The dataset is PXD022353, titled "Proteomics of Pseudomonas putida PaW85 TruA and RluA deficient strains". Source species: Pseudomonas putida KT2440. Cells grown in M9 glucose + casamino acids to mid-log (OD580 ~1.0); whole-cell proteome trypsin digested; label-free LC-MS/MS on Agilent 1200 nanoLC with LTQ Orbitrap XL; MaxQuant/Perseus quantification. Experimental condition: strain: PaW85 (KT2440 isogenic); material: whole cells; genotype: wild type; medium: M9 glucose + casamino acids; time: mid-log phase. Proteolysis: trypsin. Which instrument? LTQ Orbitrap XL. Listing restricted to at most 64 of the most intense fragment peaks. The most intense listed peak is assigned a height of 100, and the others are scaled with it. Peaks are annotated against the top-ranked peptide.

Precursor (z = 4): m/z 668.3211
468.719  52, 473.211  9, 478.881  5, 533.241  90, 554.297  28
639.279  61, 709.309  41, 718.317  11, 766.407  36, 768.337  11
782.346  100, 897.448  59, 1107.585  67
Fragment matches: 468.719 = b8^2, 533.241 = b9^2, 554.297 = y9^2, 639.279 = b11^2, 709.309 = b13-H2O^2, 718.317 = b13^2, 766.407 = y6, 782.346 = b14^2, 897.448 = y7, 1107.585 = y9
First choice: RRGHNEADEPN[+0.9840]GTQPLMYQQISK
Conf.: 85%
Mods: deamidation on N11
Chemical formula: C111H176N36O39S
Precursor mass error: -2.4 ppm
Intensity explained: 96%
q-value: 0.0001
Source protein: 2-oxoglutarate dehydrogenase E1 component (sucA, Q88FA9)
Protein positions: 463-485
Measured neutral mass: 2669.255 Da
Stretches of unproven order: R1-D8, P10-N11, G12-T13, P15-L16, Y18-K23